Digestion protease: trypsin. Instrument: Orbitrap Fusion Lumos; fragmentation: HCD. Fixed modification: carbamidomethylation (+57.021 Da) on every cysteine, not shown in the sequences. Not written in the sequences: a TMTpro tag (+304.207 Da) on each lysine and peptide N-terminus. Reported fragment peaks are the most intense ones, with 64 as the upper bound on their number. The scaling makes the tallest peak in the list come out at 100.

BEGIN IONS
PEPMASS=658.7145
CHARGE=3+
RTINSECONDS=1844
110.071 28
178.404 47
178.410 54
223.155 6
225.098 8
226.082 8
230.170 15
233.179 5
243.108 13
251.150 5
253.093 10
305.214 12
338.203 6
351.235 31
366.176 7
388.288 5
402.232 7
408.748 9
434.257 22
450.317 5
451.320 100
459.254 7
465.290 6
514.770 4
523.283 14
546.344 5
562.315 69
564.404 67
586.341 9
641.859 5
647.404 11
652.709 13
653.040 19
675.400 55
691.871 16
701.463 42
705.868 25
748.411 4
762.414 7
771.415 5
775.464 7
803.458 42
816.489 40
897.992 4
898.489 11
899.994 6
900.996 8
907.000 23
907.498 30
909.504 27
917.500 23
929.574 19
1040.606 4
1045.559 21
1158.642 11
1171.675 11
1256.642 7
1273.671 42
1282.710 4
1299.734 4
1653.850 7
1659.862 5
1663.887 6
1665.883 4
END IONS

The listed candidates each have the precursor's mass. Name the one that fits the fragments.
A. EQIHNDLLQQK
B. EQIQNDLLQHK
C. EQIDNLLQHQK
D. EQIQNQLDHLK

D (EQIQNQLDHLK).

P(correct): 0.99
Assignments: 451.320 y1, 562.315 b2, 564.404 y2, 675.400 b3, 803.458 b4, 1273.671 b8, 701.463 y3, 816.489 y4, 351.235 y3++, 110.071 H immonium, 705.868 b9++, 917.500 b5, 434.257 b1, 1045.559 b6, 653.040 p-NH3+++, 929.574 y5, 652.709 p-H2O+++, 243.108 internal QN, 305.214 whole tag, 647.404 a3, 1171.675 y7, 1158.642 b7, 253.093 internal DH, 408.748 y4++, 586.341 y7++, 225.098 internal DH-CO, 366.176 internal LDH, 762.414 b10++, 1256.642 b8-NH3, 775.464 a4, 223.155 internal HL-CO, 465.290 y5++, 641.859 y8-NH3++, 251.150 internal HL, 1040.606 y6-NH3, 1282.710 y8-NH3, 1299.734 y8